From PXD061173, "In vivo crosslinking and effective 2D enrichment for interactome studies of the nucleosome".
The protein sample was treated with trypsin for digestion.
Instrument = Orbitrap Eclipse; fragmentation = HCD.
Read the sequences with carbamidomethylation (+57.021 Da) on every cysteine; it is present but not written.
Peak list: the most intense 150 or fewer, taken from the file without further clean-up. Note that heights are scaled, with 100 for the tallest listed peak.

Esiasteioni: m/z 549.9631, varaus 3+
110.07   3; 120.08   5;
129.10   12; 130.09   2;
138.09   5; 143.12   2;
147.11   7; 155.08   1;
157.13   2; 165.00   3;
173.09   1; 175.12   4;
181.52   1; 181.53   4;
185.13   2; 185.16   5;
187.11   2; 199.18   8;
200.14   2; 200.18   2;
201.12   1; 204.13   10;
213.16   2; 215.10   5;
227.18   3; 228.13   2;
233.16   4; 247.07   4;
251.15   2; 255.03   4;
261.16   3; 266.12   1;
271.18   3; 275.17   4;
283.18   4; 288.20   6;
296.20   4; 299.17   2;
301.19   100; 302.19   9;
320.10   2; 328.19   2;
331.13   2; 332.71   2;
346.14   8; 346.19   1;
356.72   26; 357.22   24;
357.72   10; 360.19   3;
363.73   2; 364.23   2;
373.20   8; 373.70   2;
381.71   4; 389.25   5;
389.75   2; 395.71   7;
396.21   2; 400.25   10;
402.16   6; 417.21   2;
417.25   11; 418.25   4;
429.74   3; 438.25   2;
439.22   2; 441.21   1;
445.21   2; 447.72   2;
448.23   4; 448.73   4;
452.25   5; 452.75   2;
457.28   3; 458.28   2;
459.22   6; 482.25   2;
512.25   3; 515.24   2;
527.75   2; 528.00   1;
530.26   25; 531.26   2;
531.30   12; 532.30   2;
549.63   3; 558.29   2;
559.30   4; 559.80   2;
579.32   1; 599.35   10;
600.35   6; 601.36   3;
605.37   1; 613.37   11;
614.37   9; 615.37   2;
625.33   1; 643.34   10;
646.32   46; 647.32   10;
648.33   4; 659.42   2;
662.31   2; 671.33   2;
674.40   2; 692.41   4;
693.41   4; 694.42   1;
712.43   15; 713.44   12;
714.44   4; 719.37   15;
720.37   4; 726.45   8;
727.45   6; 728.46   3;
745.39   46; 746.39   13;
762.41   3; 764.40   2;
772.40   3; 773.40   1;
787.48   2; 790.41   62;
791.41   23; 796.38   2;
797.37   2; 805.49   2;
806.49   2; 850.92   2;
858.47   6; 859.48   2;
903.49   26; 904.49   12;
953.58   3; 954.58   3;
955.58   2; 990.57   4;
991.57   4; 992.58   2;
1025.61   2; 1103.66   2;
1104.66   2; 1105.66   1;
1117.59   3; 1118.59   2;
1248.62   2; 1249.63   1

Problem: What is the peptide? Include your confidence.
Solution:
  FLKSGDAAIVDMVPGK	0.99

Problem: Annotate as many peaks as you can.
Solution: 147.11: y_1 | 204.13: y_2 | 301.19: y_3 | 400.25: y_4 | 531.30: y_5 | 646.32: y_6 | 745.39: y_7 | 373.20: y_7(2+) | 858.47: y_8 | 429.74: y_8(2+) | 558.29: y_11(2+) | 261.16: b_2 | 389.25: b_3 | 719.37: b_7 | 360.19: b_7(2+) | 790.41: b_8 | 395.71: b_8(2+) | 903.49: b_9 | 452.25: b_9(2+) | 1117.59: b_11 | 559.30: b_11(2+) | 1248.62: b_12 | 129.10: y_1-H2O | 130.09: y_1-NH3 | 187.11: y_2-NH3 | 283.18: y_3-H2O | 772.40: b_8-H2O | 233.16: a_2 | 762.41: a_8 | 155.08: int(PG) | 157.13: int(AI-CO) | 185.13: int(AI) | 185.16: int(IV-CO) | 213.16: int(IV) | 215.10: int(VD) | 247.07: int(DM) | 328.19: int(IVD) | 331.13: int(SGDA) | 346.14: int(VDM) | 445.21: int(VDMV) | 120.08: Imm-F | 302.19: y_3 13C | 373.70: y_7(2+) 13C | 396.21: b_8(2+) 13C | 452.75: b_9(2+) 13C | 532.30: y_5 13C | 559.80: b_11(2+) 13C | 647.32: y_6 13C | 648.33: y_6 13C2 | 720.37: b_7 13C | 746.39: y_7 13C | 773.40: b_8-H2O 13C | 791.41: b_8 13C | 859.48: y_8 13C | 904.49: b_9 13C | 1118.59: b_11 13C | 1249.63: b_12 13C